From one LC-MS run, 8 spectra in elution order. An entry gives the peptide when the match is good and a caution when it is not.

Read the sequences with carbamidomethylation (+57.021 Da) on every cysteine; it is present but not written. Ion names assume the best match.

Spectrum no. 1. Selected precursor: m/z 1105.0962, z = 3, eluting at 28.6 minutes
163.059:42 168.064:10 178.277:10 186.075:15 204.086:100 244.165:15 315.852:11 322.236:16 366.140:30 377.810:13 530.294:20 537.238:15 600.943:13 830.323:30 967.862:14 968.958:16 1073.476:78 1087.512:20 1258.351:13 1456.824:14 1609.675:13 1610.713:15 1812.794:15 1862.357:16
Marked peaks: nothing assigned
ID: not identified
Measured neutral mass: 3312.267 Da

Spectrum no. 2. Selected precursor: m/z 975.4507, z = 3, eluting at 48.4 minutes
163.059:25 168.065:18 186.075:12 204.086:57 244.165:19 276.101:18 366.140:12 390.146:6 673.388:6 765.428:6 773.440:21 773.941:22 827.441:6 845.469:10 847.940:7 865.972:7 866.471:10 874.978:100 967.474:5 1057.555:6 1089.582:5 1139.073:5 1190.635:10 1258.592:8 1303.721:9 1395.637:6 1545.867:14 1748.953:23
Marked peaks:
m/z 244.165: y2
m/z 673.388: y6
m/z 845.469: y8
m/z 1089.582: y10
m/z 1190.635: y11
m/z 1303.721: y12
m/z 168.065: ox HexNAc-2H2O
m/z 186.075: ox HexNAc-H2O
m/z 204.086: ox HexNAc
m/z 366.140: ox HexHexNAc
m/z 773.440: Y0 2+
m/z 874.978: Y1 2+
m/z 1057.555: Y3 2+
m/z 1545.867: Y0
m/z 1748.953: Y1
m/z 773.941: Y0 2+ isotope
ID: KN(+1378.48)LTLMATTSQLPK - highly likely
Molecular formula: C119H206N20O61S
Share of listed intensity explained: 76%
Measured neutral mass: 2923.330 Da

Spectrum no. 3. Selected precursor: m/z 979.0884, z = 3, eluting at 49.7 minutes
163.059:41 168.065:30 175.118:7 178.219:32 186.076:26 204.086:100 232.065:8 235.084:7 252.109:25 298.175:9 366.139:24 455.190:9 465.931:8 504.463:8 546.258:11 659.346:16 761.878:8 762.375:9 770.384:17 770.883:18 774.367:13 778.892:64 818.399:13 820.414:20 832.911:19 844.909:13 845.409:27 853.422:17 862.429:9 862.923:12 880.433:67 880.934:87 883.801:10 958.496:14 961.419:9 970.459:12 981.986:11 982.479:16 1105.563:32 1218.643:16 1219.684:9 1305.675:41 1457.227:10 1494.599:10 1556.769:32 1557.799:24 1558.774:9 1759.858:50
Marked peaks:
m/z 175.118: y1
m/z 546.258: y4
m/z 659.346: y5
m/z 774.367: y6
m/z 845.409: y7
m/z 958.496: y8
m/z 1105.563: y9
m/z 1218.643: y10
m/z 1305.675: y11
m/z 252.109: b2
m/z 235.084: b2-NH3
m/z 880.433: b8-H2O
m/z 168.065: ox HexNAc-2H2O
m/z 186.076: ox HexNAc-H2O
m/z 204.086: ox HexNAc
m/z 366.139: ox HexHexNAc
m/z 778.892: Y0 2+
m/z 1556.769: Y0
m/z 1759.858: Y1
ID: N(+1378.48)HSIFLADINQER - highly likely
Molecular formula: C119H191N23O62
Share of listed intensity explained: 56%
Measured neutral mass: 2934.243 Da

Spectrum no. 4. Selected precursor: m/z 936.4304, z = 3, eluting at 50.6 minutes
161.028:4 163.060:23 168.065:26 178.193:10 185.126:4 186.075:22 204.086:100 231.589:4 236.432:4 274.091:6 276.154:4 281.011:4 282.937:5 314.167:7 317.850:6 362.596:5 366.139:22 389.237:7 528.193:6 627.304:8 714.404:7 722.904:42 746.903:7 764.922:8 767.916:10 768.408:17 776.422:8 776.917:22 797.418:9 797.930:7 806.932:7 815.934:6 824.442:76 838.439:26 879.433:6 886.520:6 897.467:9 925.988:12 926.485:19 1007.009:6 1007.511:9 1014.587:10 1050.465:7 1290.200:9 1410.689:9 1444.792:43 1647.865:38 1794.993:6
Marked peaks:
m/z 276.154: y2
m/z 389.237: y3
m/z 886.520: y8
m/z 1014.587: y9
m/z 897.467: b8-NH3
m/z 168.065: ox HexNAc-2H2O
m/z 186.075: ox HexNAc-H2O
m/z 204.086: ox HexNAc
m/z 366.139: ox HexHexNAc
m/z 528.193: ox Hex2HexNAc
m/z 722.904: Y0 2+
m/z 824.442: Y1 2+
m/z 925.988: Y2 2+
m/z 1007.009: Y3 2+
m/z 1444.792: Y0
m/z 1647.865: Y1
m/z 926.485: Y2 2+ isotope
m/z 1007.511: Y3 2+ isotope
ID: N(+1362.48)STKQEILAALEK - highly likely
Molecular formula: C114H195N19O61
Share of listed intensity explained: 63%
Measured neutral mass: 2806.269 Da

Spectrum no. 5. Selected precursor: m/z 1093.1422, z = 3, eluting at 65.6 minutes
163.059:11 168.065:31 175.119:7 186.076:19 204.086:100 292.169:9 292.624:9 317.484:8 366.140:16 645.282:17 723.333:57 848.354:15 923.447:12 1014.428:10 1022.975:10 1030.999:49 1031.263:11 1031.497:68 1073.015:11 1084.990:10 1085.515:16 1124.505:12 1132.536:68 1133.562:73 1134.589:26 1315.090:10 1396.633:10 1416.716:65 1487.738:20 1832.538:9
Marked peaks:
m/z 175.119: y1
m/z 723.333: y6
m/z 923.447: y8
m/z 1416.716: y12
m/z 645.282: b6
m/z 168.065: ox HexNAc-2H2O
m/z 186.076: ox HexNAc-H2O
m/z 204.086: ox HexNAc
m/z 366.140: ox HexHexNAc
m/z 1030.999: Y0 2+
m/z 1132.536: Y1 2+
m/z 1031.497: Y0 2+ isotope
ID: N(+1216.42)ESDKAPWPLSLPGCPHR - highly likely
Molecular formula: C136H213N29O62S
Share of listed intensity explained: 65%
Measured neutral mass: 3276.405 Da

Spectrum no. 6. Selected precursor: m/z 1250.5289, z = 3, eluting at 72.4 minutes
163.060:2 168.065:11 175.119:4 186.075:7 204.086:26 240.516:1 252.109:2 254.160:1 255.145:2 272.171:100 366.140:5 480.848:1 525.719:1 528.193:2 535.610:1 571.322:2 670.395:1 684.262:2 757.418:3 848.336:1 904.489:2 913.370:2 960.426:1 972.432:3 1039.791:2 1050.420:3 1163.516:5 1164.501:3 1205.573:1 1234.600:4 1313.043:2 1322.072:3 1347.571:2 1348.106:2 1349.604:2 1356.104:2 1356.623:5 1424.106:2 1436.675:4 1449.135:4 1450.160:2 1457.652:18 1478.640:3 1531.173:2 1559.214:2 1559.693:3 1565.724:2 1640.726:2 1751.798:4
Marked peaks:
m/z 175.119: y1
m/z 272.171: y2
m/z 571.322: y5
m/z 670.395: y6
m/z 757.418: y7
m/z 904.489: y8
m/z 1234.600: y11
m/z 1436.675: y13
m/z 1565.724: y14
m/z 1751.798: y15
m/z 252.109: b2
m/z 960.426: b8
m/z 254.160: y2-H2O
m/z 255.145: y2-NH3
m/z 168.065: ox HexNAc-2H2O
m/z 186.075: ox HexNAc-H2O
m/z 204.086: ox HexNAc
m/z 366.140: ox HexHexNAc
m/z 528.193: ox Hex2HexNAc
m/z 1039.791: Y2 3+
m/z 1356.104: Y0 2+
m/z 1457.652: Y1 2+
m/z 1559.214: Y2 2+
ID: HNNDTQHIWESDSNEFSVIADPR plus an N-glycan near 1038 Da; its composition is open - highly likely
Measured neutral mass: 3748.565 Da

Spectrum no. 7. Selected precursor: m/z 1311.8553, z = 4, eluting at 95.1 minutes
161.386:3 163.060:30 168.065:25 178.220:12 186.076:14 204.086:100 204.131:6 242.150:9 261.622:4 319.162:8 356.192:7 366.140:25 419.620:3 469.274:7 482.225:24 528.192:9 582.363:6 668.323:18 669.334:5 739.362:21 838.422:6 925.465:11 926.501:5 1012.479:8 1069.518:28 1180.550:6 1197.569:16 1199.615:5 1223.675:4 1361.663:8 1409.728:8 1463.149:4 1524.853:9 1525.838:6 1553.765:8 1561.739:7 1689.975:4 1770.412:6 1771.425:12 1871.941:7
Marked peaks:
m/z 204.131: y2
m/z 319.162: y3
m/z 482.225: y4
m/z 668.323: y6
m/z 739.362: y7
m/z 838.422: y8
m/z 925.465: y9
m/z 1012.479: y10
m/z 1069.518: y11
m/z 1197.569: y12
m/z 1409.728: y14
m/z 1553.765: y16
m/z 242.150: b2
m/z 356.192: b3
m/z 469.274: b4
m/z 582.363: b5
m/z 1524.853: b14
m/z 1180.550: y12-NH3
m/z 1199.615: y24-H2O 2+
m/z 168.065: ox HexNAc-2H2O
m/z 186.076: ox HexNAc-H2O
m/z 204.086: ox HexNAc
m/z 366.140: ox HexHexNAc
m/z 528.192: ox Hex2HexNAc
m/z 1770.412: Y0 2+
m/z 1871.941: Y1 2+
ID: IQNILSEKPTVTTVYANN(+1702.58)GSVLQGSSVASVYDGK selected as M+2 - highly likely
Molecular formula: C218H357N43O104
Share of listed intensity explained: 79%
Measured neutral mass: 5243.392 Da (M+2 peak)

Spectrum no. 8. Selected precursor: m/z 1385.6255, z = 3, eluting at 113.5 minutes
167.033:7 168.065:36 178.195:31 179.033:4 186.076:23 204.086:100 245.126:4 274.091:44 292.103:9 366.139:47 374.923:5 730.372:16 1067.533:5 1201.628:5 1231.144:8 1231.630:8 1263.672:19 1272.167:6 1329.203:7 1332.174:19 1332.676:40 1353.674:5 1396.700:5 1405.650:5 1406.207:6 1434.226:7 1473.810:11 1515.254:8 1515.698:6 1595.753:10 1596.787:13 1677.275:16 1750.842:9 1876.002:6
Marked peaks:
m/z 730.372: y6
m/z 1067.533: y9
m/z 1263.672: y11
m/z 1473.810: y13
m/z 168.065: ox HexNAc-2H2O
m/z 186.076: ox HexNAc-H2O
m/z 204.086: ox HexNAc
m/z 274.091: ox NeuAc-H2O
m/z 292.103: ox NeuAc
m/z 366.139: ox HexHexNAc
m/z 1332.174: Y1 2+
m/z 1595.753: Y4 2+
m/z 1332.676: Y1 2+ isotope
ID: FNPNISWQPIPVHTVPITEDR, glycosylated (about 1695 Da of glycan, composition uncertain) - highly likely
Measured neutral mass: 4153.855 Da

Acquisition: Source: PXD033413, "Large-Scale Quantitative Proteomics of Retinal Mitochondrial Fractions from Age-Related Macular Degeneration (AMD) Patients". Organism: Homo sapiens. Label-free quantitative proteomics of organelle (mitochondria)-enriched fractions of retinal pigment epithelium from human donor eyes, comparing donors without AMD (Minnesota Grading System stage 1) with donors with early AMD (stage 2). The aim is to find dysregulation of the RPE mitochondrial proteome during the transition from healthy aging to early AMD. Conditions of this sample: material: retinal pigment epithelium, organelle-enriched fraction; clinical group: no AMD (Minnesota Grading System stage 1). Proteins were digested with trypsin. Mass spectrometer used: Orbitrap Fusion Lumos.